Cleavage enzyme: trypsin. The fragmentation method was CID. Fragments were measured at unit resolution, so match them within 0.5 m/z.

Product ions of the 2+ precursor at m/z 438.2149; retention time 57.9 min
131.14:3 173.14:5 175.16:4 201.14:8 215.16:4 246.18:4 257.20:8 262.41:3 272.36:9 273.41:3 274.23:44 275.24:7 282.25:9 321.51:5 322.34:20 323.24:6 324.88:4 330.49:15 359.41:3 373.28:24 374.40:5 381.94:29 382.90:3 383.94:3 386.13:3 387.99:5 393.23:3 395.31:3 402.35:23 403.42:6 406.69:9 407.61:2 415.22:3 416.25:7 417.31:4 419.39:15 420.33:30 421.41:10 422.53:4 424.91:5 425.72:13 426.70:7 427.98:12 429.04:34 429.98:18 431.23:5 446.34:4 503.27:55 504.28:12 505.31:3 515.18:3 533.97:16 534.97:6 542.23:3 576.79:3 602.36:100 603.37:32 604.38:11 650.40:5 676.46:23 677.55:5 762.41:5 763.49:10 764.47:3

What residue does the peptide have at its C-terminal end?
R, arginine.

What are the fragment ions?
- y1+ +R, 175.16
- y2+ +P, 272.36
- y3+ +C[Propionamide], 446.34
- y4+ +G, 503.27
- y5+ +V, 602.36
- y6+ +C[Carbamidomethyl], 762.41
- y6++, 381.94
- b2+ +IC[Carbamidomethyl], 274.23
- b3+ +V, 373.28
- b5+ +GC[Propionamide], 604.38
- a2+, 246.18
- precursor-H2O++, 429.04
- b3+ iso1, 374.40
- y4+ iso1, 504.28
- y5+ iso1, 603.37

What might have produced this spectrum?
IC[Carbamidomethyl]VGC[Propionamide]PR [high, 90%]

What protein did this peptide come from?
Kininogen-1 (KNG1, P01042), residues 263 to 269.